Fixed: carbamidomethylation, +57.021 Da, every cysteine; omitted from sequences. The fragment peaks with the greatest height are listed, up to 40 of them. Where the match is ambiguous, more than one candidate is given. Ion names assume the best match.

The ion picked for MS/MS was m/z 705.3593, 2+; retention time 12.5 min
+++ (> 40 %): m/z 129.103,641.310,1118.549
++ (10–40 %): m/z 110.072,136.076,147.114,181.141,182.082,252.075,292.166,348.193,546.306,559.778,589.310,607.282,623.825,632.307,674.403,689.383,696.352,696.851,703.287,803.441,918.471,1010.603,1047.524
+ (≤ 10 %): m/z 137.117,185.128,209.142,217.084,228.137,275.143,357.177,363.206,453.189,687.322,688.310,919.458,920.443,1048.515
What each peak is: 129.103 = y1-H2O, 136.076 = imm(Y), 147.114 = y1, 275.143 = b2-NH3, 292.166 = b2, 363.206 = b3, 546.306 = y4, 559.778 = y9²⁺, 607.282 = b5, 623.825 = y10²⁺, 632.307 = b10²⁺, 674.403 = y5, 696.352 = parent-H2O²⁺, 696.851 = parent-NH3²⁺, 803.441 = y6, 918.471 = y7, 1047.524 = y8, 1118.549 = y9
Best hit: YKAEDEKQRDK
Confidence in the match: 99%
Mods: none; Chemical formula: C59H96N18O22; Error: +6.7 ppm; Species: Homo sapiens; Measured neutral mass: 1408.704 Da; Order not shown by the fragments: Q8-D10

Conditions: The sample under study is from Homo sapiens. Sample details: extract: whole proteome; method: triplex SILAC (light/medium/heavy), basic reversed-phase fractionation, Q Exactive; silac mix: light DMSO, medium lenalidomide 1 uM, heavy lenalidomide 10 uM; fraction: A. enzyme=trypsin. Dissociation method: HCD.